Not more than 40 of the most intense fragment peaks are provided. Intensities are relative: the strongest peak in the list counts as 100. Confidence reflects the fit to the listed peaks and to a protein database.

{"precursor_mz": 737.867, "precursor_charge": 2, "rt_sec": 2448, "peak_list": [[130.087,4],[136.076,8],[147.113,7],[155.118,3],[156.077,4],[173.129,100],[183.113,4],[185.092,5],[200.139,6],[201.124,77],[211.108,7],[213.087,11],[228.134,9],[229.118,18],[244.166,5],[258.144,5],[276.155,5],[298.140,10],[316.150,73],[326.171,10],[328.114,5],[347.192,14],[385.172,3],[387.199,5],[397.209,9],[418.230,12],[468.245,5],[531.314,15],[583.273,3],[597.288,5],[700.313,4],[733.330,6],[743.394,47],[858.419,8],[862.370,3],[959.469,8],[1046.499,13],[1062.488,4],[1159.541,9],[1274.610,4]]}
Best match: SLDLSTDPDLAAEK, almost certain
Modifications: none; Molecular formula: C62H103N15O26; Theoretical neutral mass: 1473.7199 Da; Explained intensity: 86%; Cleavages seen: 11 of 13; Taxon: Equus caballus; Measured neutral mass: 1473.719 Da; Order not fixed by the main ion series: S1-L2, P8-D9
Identified fragments:
* 173.129 = a2
* 201.124 = b2
* 316.150 = b3
* 743.394 = y7
* 229.118 = internal LD
* 531.314 = y5
* 347.192 = y3
* 1046.499 = y10
* 418.230 = y4
* 213.087 = internal DP
* 326.171 = internal PDL
* 298.140 = b3-H2O
* 397.209 = internal PDLA
* 959.469 = y9
* 858.419 = y8
* 147.113 = y1
* 597.288 = internal PDLAAE
* 468.245 = internal PDLAA
* 276.155 = y2
* 258.144 = y2-H2O
* 328.114 = internal DPD
* 185.092 = internal DP-CO
* 1274.610 = y12
* 130.087 = y1-NH3
* 183.113 = b2-H2O

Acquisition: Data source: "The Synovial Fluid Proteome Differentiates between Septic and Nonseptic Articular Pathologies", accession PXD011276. The specimen is from Equus caballus. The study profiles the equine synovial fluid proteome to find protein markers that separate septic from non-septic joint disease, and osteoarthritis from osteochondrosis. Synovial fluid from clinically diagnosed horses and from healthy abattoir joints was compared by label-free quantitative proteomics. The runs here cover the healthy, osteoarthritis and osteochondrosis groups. Experimental condition: material: synovial fluid; health: osteochondrosis; extract: ProteoMiner low-abundance protein enrichment, on-bead tryptic digest. Digested with trypsin. Measured on Q Exactive.